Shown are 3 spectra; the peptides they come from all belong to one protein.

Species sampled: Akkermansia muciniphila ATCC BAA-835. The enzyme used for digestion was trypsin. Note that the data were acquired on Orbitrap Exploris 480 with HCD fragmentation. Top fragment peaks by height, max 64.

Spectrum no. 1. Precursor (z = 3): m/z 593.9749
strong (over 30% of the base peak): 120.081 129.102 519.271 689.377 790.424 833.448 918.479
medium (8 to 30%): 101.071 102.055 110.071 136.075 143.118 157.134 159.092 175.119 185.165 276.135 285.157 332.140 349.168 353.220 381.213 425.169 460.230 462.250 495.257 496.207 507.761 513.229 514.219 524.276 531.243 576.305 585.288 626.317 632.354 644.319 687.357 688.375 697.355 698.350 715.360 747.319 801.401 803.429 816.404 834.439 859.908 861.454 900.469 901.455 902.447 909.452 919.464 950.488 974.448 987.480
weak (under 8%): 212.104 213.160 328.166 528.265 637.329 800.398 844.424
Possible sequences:
1. QTETAIAFGATGIGLC(+71.04)R (confidence 0.90)
Peak identities: y1 at 175.119; y2 at 349.168; y3 at 462.250; y4 at 519.271; y5 at 632.354; y6 at 689.377; y7 at 790.424; y8 at 861.454; y9 at 918.479; b5 at 531.243; b6 at 644.319; b7 at 715.360; b9 at 919.464; y2-NH3 at 332.140; y9-H2O at 900.469; y10-H2O++ at 524.276; b2-H2O at 212.104; b5-H2O at 513.229; b5-NH3 at 514.219; b6-H2O at 626.317; b7-H2O at 697.355; b8-H2O at 844.424; b9-H2O at 901.455; a1 at 101.071; internal AFG at 276.135; Imm-E at 102.055; Imm-F at 120.081

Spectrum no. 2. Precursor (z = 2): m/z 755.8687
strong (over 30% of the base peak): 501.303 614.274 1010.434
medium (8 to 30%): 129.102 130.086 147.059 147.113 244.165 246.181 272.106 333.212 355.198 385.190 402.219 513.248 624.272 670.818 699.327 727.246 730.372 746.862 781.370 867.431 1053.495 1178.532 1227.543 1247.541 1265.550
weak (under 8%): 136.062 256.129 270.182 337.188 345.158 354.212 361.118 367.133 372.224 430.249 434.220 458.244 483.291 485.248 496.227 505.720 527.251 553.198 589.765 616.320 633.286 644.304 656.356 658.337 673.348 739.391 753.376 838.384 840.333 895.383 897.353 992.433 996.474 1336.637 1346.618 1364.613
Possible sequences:
1. LGIC(+71.04)GEHGGDPASVK (confidence 0.90)
Peak identities: y1 at 147.113; y2 at 246.181; y3 at 333.212; y5 at 501.303; y7 at 673.348; y8 at 730.372; y9 at 867.431; y9++ at 434.220; y10 at 996.474; y11 at 1053.495; y11++ at 527.251; y12 at 1227.543; y12++ at 614.274; y13++ at 670.818; y14++ at 699.327; b4 at 458.244; b6 at 644.304; b7 at 781.370; b8 at 838.384; b10 at 1010.434; b10++ at 505.720; b12 at 1178.532; b12++ at 589.765; b13 at 1265.550; b13++ at 633.286; b14 at 1364.613; y1-H2O at 129.102; y1-NH3 at 130.086; y5-H2O at 483.291; b10-H2O at 992.433; b13-H2O at 1247.541; b13-H2O++ at 624.272; b14-H2O at 1346.618; a4 at 430.249; a14 at 1336.637; prec-H2O++ at 746.862; internal PAS at 256.129; internal GIC(+71.04) at 345.158; internal PASV at 355.198; internal C(+71.04)GE at 361.118; internal HGGD at 367.133

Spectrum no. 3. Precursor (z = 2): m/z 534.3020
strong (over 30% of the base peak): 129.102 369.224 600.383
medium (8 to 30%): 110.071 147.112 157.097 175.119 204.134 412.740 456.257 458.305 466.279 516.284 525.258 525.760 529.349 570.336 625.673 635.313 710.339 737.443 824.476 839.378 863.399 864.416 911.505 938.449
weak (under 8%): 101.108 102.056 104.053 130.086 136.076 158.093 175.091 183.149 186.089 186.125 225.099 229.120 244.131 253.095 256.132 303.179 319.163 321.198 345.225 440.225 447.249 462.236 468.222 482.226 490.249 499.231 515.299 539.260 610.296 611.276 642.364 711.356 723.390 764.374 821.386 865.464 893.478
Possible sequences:
1. GVSSHAALVAR (confidence 0.99)
Peak identities: y1 at 175.119; y3 at 345.225; y4 at 458.305; y5 at 529.349; y6 at 600.383; y7 at 737.443; y7++ at 369.224; y8 at 824.476; y8++ at 412.740; y9 at 911.505; y9++ at 456.257; b2 at 157.097; b3 at 244.131; b5 at 468.222; b6 at 539.260; b7 at 610.296; b8 at 723.390; b10 at 893.478; b10++ at 447.249; y1-NH3 at 158.093; a2 at 129.102; a5 at 440.225; internal SH at 225.099; Imm-H at 110.071

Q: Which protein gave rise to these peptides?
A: Pyruvate, phosphate dikinase (Amuc_1974, B2UNS1).

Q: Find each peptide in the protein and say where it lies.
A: GVSSHAALVAR (475-485), QTETAIAFGATGIGLCR (585-601), LGICGEHGGDPASVK (868-882).

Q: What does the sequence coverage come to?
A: Sequence coverage: 43/914 residues, 5%.